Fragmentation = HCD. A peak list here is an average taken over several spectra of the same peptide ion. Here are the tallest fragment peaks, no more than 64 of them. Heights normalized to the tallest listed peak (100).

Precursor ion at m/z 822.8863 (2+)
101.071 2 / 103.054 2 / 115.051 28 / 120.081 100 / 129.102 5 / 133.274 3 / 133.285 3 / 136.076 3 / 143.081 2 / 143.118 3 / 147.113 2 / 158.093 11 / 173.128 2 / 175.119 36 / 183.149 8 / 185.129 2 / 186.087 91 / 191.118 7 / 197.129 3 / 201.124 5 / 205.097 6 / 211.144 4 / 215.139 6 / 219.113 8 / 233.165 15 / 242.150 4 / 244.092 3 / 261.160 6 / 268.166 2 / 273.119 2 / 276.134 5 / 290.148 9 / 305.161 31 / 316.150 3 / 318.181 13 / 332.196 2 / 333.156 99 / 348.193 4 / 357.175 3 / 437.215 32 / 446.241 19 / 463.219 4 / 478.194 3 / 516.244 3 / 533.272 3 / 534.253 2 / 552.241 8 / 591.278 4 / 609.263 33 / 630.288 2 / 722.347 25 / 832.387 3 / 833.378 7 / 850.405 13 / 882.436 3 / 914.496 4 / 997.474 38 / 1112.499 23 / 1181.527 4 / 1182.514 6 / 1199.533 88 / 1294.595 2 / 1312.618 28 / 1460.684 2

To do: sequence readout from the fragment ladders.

At charge 2+, a precursor m/z of 822.8863 gives a neutral mass of 1643.758 Da.

Reading the y ions from the C-terminus, with water plus a proton (19.018) as the start:
y1 175.119: +156.101 = R
y2 290.148: +115.029 = D
y3 437.215: +147.067 = F
y4 552.241: +115.026 = D
y5 609.263: +57.022 = G
y6 722.347: +113.084 = L/I
y7 850.405: +128.058 = Q
y8 997.474: +147.069 = F
y9 1112.499: +115.025 = D
y10 1199.533: +87.034 = S
y11 1312.618: +113.085 = L/I
From the last y ion up to MH+: 332.15 = a gap of unknown composition

b-ion ladder, read starting at the N-terminus, from a single proton (1.007):
b? 115.051: +114.044 = possibly N, or G + G
b? 186.087: +71.036 = A
b? 333.156: +147.069 = F
b? 446.241: +113.085 = L/I
b? 533.272: +87.031 = S

So far the sequence reads [114.044]AFLSDFQLGDFDR, with masses in place of the unread parts. Each L may be isoleucine.

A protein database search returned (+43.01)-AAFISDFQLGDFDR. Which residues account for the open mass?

(+43.01)-A accounts for the 114.044 gap (calc. 114.043).
Calculated mass 1643.758 Da; observed 1643.758 Da.

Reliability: secure
Matched peaks: 101.071 -> Q immonium, 115.051 -> b1, 120.081 -> F immonium, 158.093 -> a2, 173.128 -> internal IS-CO, 175.119 -> y1, 186.087 -> b2, 191.118 -> internal AF-CO, 201.124 -> internal IS, 219.113 -> internal AF, 233.165 -> internal FI-CO, 242.150 -> internal QL, 261.160 -> internal FI, 273.119 -> y2-NH3, 276.134 -> internal FQ, 290.148 -> y2, 305.161 -> a3, 316.150 -> internal ISD, 332.196 -> internal AFI, 333.156 -> b3, 348.193 -> internal FIS, 437.215 -> y3, 446.241 -> b4, 463.219 -> internal FISD, 478.194 -> internal SDFQ, 533.272 -> b5, 552.241 -> y4, 609.263 -> y5, 630.288 -> b6-H2O, 722.347 -> y6, 833.378 -> y7-NH3, 850.405 -> y7, 997.474 -> y8, 1112.499 -> y9, 1181.527 -> y10-H2O, 1182.514 -> y10-NH3, 1199.533 -> y10, 1312.618 -> y11